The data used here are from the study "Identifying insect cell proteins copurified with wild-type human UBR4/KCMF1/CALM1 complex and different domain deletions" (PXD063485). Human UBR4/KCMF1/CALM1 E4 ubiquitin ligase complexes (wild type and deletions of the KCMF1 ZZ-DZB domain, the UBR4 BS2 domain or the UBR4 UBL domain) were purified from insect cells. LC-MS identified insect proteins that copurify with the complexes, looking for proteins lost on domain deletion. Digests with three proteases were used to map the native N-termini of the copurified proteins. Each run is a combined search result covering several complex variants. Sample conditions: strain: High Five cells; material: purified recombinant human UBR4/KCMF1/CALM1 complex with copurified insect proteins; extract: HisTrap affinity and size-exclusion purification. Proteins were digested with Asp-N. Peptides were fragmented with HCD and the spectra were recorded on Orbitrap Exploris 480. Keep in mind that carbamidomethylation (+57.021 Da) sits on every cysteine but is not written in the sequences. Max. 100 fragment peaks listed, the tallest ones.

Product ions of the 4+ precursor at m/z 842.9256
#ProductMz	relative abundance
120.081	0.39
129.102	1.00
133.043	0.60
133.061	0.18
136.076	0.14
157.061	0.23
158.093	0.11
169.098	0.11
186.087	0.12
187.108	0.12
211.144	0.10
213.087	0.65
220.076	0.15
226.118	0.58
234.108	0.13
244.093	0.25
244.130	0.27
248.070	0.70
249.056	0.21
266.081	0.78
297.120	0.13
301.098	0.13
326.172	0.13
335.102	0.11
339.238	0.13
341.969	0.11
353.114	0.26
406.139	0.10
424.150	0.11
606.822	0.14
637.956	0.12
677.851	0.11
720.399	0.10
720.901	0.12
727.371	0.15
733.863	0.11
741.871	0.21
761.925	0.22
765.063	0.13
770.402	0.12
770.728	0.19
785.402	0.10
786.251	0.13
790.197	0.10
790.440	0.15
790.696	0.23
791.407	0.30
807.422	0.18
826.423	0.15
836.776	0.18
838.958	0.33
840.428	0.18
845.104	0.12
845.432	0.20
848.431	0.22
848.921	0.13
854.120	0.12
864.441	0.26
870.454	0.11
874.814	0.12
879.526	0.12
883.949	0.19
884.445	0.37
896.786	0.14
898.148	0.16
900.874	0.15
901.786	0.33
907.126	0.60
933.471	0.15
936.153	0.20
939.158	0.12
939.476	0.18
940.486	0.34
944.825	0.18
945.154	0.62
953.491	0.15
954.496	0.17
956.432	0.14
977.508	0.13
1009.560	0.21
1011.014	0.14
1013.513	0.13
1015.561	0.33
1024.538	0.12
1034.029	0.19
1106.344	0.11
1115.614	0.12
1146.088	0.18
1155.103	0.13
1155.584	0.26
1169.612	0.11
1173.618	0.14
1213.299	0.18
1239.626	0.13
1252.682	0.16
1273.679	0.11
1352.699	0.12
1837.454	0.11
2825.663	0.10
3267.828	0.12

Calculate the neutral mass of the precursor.
3367.673 Da. Working: subtract the proton mass 1.00728 from the m/z, then multiply by 4.

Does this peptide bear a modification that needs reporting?
No, there is none to report.

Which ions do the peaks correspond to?
mz,ion
120.081,F immonium
133.043,C(cam) immonium
226.118,b2-H2O
244.130,b2
248.070,y2-H2O
266.081,y2
335.102,y3-H2O
339.238,int KPI
353.114,y3
406.139,y4-H2O
424.150,y4
741.871,b13++
770.402,b20+++
791.407,b14++
845.432,b22+++
848.431,b15++
864.441,b23+++
883.949,b16++
884.445,b16++ isotope
907.126,b24+++
940.486,b17++
944.825,b25+++
1146.088,b20-H2O++

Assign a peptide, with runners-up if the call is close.
DKPIKSFQGHTNEVNAIKWDPQGQLLASCS (98%)

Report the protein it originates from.
F-box-like/WD repeat-containing protein TBL1XR1 (LOC113492719, A0A7E5VCX7), residues 330 to 359.

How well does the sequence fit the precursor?
Compared with the calculated m/z (842.9228), the error amounts to +3.4 ppm.